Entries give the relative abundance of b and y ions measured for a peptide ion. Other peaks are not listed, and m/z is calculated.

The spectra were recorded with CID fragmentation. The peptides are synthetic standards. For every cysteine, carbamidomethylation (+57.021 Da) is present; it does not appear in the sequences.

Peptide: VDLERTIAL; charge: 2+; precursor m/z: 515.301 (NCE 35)
* {203.139, 42} y2+
* {215.103, 14} b2+
* {287.190, 1} y5++
* {307.169, 1} b5++
* {316.223, 2} y3+
* {328.187, 5} b3+
* {351.711, 1} y6++
* {408.253, 20} y7++
* {414.235, 11} b7++
* {417.271, 3} y4+
* {449.753, 75} b8++
* {457.229, 11} b4+
* {465.766, 3} y8++
* {573.372, 12} y5+
* {613.330, 8} b5+
* {702.414, 16} y6+
* {714.378, 8} b6+
* {815.499, 30} y7+
* {827.462, 100} b7+
* {898.499, 43} b8+
* {930.525, 5} y8+

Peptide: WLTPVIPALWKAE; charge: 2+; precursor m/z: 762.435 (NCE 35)
* {219.098, 1} y2+
* {300.171, 14} b2+
* {347.193, 12} y3+
* {401.218, 39} b3+
* {407.727, 1} y7++
* {464.269, 1} y8++
* {498.271, 1} b4+
* {533.272, 12} y4+
* {562.329, 14} y10++
* {597.340, 7} b5+
* {612.853, 43} y11++
* {646.356, 5} y5+
* {653.390, 1} b11++
* {669.395, 2} y12++
* {688.908, 7} b12++
* {710.424, 40} b6+
* {717.393, 1} y6+
* {807.476, 1} b7+
* {814.446, 75} y7+
* {878.513, 5} b8+
* {927.530, 14} y8+
* {991.598, 10} b9+
* {1026.598, 3} y9+
* {1123.651, 100} y10+
* {1177.677, 13} b10+
* {1224.699, 42} y11+
* {1305.772, 3} b11+
* {1337.783, 1} y12+
* {1376.809, 1} b12+

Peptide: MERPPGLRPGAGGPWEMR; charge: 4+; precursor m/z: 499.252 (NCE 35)
* {175.119, 1} y1+
* {209.099, 1} b3++
* {218.105, 1} y3++
* {257.626, 1} b4++
* {261.090, 1} b2+
* {306.152, 11} b5++
* {306.159, 11} y2+
* {311.144, 1} y4++
* {313.173, 1} b8+++
* {334.663, 1} b6++
* {345.524, 1} b9+++
* {359.671, 33} y5++
* {388.181, 4} y6++
* {388.210, 4} b11+++
* {391.205, 1} b7++
* {407.217, 3} b12+++
* {416.692, 1} y7++
* {417.191, 2} b3+
* {426.224, 11} b13+++
* {435.202, 17} y3+
* {452.211, 1} y8++
* {458.575, 1} b14+++
* {469.255, 3} b8++
* {517.782, 1} b9++
* {520.602, 5} b15+++
* {526.605, 1} y15+++
* {529.248, 1} y10++
* {546.293, 1} b10++
* {563.616, 3} b16+++
* {581.811, 3} b11++
* {607.296, 1} b17+++
* {607.298, 1} y11++
* {610.322, 10} b12++
* {611.297, 2} b5+
* {621.281, 44} y4+
* {621.653, 44} y17+++
* {638.833, 100} b13++
* {663.840, 1} y12++
* {668.318, 1} b6+
* {687.359, 3} b14++
* {692.351, 1} y13++
* {718.334, 3} y5+
* {740.878, 1} y14++
* {775.356, 1} y6+
* {780.399, 9} b15++
* {781.403, 3} b7+
* {789.404, 1} y15++
* {832.377, 1} y7+
* {844.920, 2} b16++
* {960.436, 1} y9+
* {1057.488, 1} y10+

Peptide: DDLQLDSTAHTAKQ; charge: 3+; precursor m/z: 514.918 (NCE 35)
* {147.076, 1} y1+
* {224.132, 1} y4++
* {231.061, 12} b2+
* {275.171, 1} y2+
* {292.661, 1} y5++
* {328.180, 2} y6++
* {344.145, 25} b3+
* {346.208, 2} y3+
* {447.256, 2} y4+
* {472.204, 21} b4+
* {536.275, 5} y10++
* {548.749, 1} b10++
* {584.315, 3} y5+
* {585.288, 17} b5+
* {600.304, 83} y11++
* {634.791, 2} b12++
* {655.352, 1} y6+
* {656.846, 100} y12++
* {698.839, 4} b13++
* {700.315, 9} b6+
* {714.360, 2} y13++
* {756.400, 1} y7+
* {787.347, 4} b7+
* {843.432, 1} y8+
* {888.395, 1} b8+
* {958.459, 1} y9+
* {959.432, 1} b9+
* {1071.543, 1} y10+
* {1096.491, 1} b10+
* {1197.538, 1} b11+
* {1268.575, 1} b12+

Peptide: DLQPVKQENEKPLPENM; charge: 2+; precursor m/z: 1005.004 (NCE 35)
* {357.177, 4} b3+
* {393.144, 1} y3+
* {454.230, 2} b4+
* {479.239, 1} y8++
* {490.197, 65} y4+
* {536.261, 1} y9++
* {553.298, 4} b5+
* {591.293, 1} b10++
* {603.281, 3} y5+
* {655.341, 1} b11++
* {664.811, 1} y11++
* {681.393, 2} b6+
* {700.333, 42} y6+
* {728.859, 9} y12++
* {760.409, 2} b13++
* {778.393, 1} y13++
* {808.936, 1} b14++
* {809.452, 9} b7+
* {826.919, 100} y14++
* {828.428, 26} y7+
* {873.457, 17} b15++
* {890.949, 5} y15++
* {930.479, 18} b16++
* {938.494, 14} b8+
* {947.491, 64} y16++
* {957.471, 6} y8+
* {1052.537, 4} b9+
* {1071.514, 12} y9+
* {1181.580, 14} b10+
* {1200.557, 12} y10+
* {1309.675, 61} b11+
* {1328.615, 16} y11+
* {1406.727, 2} b12+
* {1456.710, 18} y12+
* {1519.812, 61} b13+
* {1555.778, 3} y13+
* {1652.831, 22} y14+
* {1780.890, 1} y15+
* {1893.974, 1} y16+

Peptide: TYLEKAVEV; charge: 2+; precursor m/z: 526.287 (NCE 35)
* {247.129, 9} y2+
* {265.118, 41} b2+
* {273.168, 1} y5++
* {318.174, 1} b5++
* {346.197, 2} y3+
* {353.692, 1} b6++
* {378.202, 11} b3+
* {394.232, 4} y7++
* {403.226, 2} b7++
* {417.234, 2} y4+
* {467.748, 34} b8++
* {475.763, 3} y8++
* {507.245, 7} b4+
* {545.329, 7} y5+
* {635.340, 2} b5+
* {674.372, 22} y6+
* {706.377, 4} b6+
* {787.456, 100} y7+
* {805.445, 40} b7+
* {934.488, 30} b8+
* {950.519, 1} y8+